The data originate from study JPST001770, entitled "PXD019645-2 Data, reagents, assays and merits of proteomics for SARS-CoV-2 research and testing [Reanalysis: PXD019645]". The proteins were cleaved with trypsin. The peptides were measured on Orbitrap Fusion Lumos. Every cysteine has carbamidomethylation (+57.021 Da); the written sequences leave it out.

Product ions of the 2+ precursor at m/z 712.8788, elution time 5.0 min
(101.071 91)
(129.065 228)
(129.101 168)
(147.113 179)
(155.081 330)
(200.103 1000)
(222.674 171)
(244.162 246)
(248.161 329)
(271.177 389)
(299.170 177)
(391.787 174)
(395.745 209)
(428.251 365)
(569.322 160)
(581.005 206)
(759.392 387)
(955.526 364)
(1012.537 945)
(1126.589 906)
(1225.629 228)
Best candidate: GAAVNGPVSHSSLTK [99%]
Mods: none
Molecular formula: C60H101N19O21
Share of listed intensity explained: 76%
Neutral mass: 1423.743 Da
Assignments: 200.103 = b3, 1012.537 = y10, 1126.589 = y11, 271.177 = a4, 759.392 = y7, 955.526 = y9, 155.081 = internal-GP, 248.161 = y2, 129.065 = b2, 147.113 = y1, 299.170 = b4, 129.101 = y1-H2O, 101.071 = a2